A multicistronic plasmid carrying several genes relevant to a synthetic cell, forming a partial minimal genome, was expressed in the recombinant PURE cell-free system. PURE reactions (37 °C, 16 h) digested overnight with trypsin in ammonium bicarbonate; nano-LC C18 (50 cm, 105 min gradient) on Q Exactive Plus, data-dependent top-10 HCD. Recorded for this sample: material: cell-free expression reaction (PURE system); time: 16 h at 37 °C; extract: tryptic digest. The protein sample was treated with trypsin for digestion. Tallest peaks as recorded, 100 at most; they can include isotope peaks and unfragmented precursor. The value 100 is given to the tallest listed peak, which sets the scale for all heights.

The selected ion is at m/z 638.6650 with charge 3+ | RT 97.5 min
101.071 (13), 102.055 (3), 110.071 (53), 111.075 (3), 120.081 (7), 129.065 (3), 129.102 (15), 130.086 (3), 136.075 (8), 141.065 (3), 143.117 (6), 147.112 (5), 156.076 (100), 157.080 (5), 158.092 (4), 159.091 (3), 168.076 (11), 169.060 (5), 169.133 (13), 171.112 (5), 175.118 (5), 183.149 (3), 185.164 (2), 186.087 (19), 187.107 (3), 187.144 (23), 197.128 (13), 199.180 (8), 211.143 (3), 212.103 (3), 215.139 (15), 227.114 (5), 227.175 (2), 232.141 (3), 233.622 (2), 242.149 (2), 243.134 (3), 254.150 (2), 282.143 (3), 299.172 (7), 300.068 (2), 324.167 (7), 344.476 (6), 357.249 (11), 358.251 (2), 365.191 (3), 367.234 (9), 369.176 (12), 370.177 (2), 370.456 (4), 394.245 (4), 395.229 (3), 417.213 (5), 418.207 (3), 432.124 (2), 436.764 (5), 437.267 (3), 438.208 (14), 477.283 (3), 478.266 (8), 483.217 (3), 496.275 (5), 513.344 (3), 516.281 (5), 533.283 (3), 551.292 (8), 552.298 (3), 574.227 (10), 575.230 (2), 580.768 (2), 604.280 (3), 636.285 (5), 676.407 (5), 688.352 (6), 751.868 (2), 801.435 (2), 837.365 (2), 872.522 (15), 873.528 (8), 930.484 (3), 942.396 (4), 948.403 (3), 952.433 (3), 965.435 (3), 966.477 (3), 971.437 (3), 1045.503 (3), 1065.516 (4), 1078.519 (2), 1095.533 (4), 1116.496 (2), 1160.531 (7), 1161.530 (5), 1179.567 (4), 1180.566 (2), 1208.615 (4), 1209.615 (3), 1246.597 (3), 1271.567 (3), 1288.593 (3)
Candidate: QGLITLQDDELHINPAH, probability 99%
Mods: none
Molecular formula: C83H132N24O28
Explained intensity: 62%
Cleavage: one end was not made by the enzyme
Order not fixed by the main ion series: Q1-G2, T5-L6
Explained peaks: 156.076 y1, 110.071 imm H, 187.144 internal IT-CO, 186.087 b2, 215.139 internal IT, 438.208 y4, 101.071 a1, 197.128 internal IT-H2O, 168.076 b2-H2O, 551.292 y5, 199.180 internal LI-CO, 1160.531 y10, 299.172 b3, 324.167 y3, 688.352 y6, 143.117 internal GL-CO, 169.060 b2-NH3, 157.080 y1 13C, 227.114 y2, 171.112 internal GL, 1161.530 y10 13C, 496.275 b5-NH3, 636.285 y11-NH3++, 1208.615 b11-H2O, 394.245 b4-H2O, 158.092 a2, 1095.533 b10-H2O, 243.134 internal EL, 365.191 internal HIN, 212.103 internal NP, 966.477 b9-H2O, 395.229 b4-NH3, 111.075 imm H 13C, 102.055 imm E, 1045.503 y9, 1209.615 b11-H2O 13C, 1271.567 y11-NH3, 930.484 y8, 1288.593 y11, 282.143 b3-NH3, 552.298 y5 13C, 242.149 internal LQ, 227.175 internal LI, 580.768 y10++, 751.868 y13++, 801.435 y7